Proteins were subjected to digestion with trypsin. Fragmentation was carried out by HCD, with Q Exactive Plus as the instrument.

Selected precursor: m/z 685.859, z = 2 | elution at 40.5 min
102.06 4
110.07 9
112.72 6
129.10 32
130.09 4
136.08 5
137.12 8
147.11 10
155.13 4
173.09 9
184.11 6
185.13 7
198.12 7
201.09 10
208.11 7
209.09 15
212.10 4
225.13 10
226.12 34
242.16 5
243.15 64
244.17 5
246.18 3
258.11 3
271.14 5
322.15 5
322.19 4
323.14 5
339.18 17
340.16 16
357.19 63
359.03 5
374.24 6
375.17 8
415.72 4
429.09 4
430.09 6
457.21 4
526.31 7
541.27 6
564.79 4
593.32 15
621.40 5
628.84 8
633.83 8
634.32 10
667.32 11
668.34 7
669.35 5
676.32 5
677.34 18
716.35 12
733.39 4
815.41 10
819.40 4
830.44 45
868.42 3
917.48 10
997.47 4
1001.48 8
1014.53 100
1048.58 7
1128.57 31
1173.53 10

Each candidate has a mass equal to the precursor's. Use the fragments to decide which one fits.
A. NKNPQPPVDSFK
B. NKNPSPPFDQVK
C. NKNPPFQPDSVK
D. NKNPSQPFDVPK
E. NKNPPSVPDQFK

The answer is B, NKNPSPPFDQVK. The b and y ion matches total 8 for A, 15 for B, 9 for C, 12 for D and 10 for E.

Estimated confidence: 0.99
Peak identities:
y1 147.11
y2 246.18
y3 374.24
y6 733.39
y7 830.44
y7++ 415.72
y8 917.48
y9 1014.53
y10 1128.57
y10++ 564.79
y11++ 628.84
b2 243.15
b3 357.19
b5 541.27
b9 997.47
y1-H2O 129.10
y1-NH3 130.09
b2-H2O 225.13
b2-NH3 226.12
b3-H2O 339.18
b3-NH3 340.16
parent-NH3++ 677.34
internal NP-CO 184.11
internal NP 212.10
internal PPFD 457.21